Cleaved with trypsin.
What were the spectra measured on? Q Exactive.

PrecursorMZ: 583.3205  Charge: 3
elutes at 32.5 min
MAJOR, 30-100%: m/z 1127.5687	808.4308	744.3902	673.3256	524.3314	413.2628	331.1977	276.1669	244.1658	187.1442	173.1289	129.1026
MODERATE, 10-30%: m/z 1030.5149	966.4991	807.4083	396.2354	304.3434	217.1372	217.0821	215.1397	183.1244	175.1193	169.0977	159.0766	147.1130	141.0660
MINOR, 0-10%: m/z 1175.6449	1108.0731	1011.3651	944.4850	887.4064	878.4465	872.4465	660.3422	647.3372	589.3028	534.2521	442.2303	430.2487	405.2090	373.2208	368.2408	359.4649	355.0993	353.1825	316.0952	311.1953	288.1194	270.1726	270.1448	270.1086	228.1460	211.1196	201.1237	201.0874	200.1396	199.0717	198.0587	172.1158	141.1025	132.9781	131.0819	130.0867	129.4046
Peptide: RAPAKPPSAQPLEETR - 99%
Formula: C75H126N24O24
Calculated mass: 1746.9377 Da
Bonds covered: 12 of 15
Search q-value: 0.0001
Ion assignments: 175.1193 is y1; 211.1196 is b2-NH3; 228.1460 is b2; 276.1669 is y2; 311.1953 is b6++; 353.1825 is int(PPSA); 368.2408 is a4; 396.2354 is b4; 405.2090 is y3; 524.3314 is b5; 534.2521 is y4; 647.3372 is y5; 744.3902 is y6; 872.4465 is y7; 1030.5149 is y9; 1127.5687 is y10